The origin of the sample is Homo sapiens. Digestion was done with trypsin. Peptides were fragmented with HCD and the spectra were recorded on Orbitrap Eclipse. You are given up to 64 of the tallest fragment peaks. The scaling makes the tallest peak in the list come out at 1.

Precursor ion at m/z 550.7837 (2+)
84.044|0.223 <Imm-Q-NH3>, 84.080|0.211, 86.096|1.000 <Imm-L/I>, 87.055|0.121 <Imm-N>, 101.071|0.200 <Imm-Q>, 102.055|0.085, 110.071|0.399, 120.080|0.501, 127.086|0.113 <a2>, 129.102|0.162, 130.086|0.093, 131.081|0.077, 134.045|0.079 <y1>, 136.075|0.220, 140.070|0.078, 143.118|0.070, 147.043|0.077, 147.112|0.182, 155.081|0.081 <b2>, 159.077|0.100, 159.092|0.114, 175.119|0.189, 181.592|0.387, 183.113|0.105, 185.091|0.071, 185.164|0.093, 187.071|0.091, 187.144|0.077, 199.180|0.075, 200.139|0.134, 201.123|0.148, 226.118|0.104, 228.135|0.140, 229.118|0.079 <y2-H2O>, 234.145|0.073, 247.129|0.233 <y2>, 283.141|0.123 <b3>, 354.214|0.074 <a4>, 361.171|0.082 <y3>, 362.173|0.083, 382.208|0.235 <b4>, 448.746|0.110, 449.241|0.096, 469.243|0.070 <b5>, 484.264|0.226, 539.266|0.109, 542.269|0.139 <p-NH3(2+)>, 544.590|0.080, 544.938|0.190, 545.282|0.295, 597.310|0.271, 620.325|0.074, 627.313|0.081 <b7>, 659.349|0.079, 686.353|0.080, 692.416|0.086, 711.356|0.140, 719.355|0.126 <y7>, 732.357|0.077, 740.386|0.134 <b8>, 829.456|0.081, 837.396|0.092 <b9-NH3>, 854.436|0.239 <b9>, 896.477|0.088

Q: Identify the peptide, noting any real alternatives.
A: GPQVSSALNLD 0.99

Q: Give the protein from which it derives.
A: Neuroblast differentiation-associated protein AHNAK (AHNAK, Q09666), residues 5599 to 5609.